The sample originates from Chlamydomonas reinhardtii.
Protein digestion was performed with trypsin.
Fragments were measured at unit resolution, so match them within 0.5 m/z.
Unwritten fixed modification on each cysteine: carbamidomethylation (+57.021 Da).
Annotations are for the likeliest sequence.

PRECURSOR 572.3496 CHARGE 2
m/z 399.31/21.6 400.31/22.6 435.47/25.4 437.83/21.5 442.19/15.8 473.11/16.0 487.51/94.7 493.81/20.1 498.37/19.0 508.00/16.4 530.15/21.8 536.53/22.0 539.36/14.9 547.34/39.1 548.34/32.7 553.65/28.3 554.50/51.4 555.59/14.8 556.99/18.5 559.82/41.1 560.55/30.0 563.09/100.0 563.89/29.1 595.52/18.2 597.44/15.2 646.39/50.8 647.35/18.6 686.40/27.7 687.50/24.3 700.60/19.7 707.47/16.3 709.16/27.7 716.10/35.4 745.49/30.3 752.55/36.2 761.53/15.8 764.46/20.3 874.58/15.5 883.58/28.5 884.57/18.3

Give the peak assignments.
400.31 -> y3 +KPR, 547.34 -> y4 +F, 646.39 -> y5 +V, 745.49 -> y6 +V, 874.58 -> y7 +E, 437.83 -> y7++, 487.51 -> y8++ +V, 399.31 -> b4, 498.37 -> b5 +V, 597.44 -> b6 +V, 563.09 -> precursor-H2O++, 647.35 -> y5 isotope

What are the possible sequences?
#1 AVVEVVFKPR [99%]

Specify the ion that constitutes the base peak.
The signal at m/z 563.09 is annotated precursor-H2O++: the whole peptide after loss of water.

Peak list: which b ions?
b4, b5 and b6.

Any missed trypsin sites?
There are none.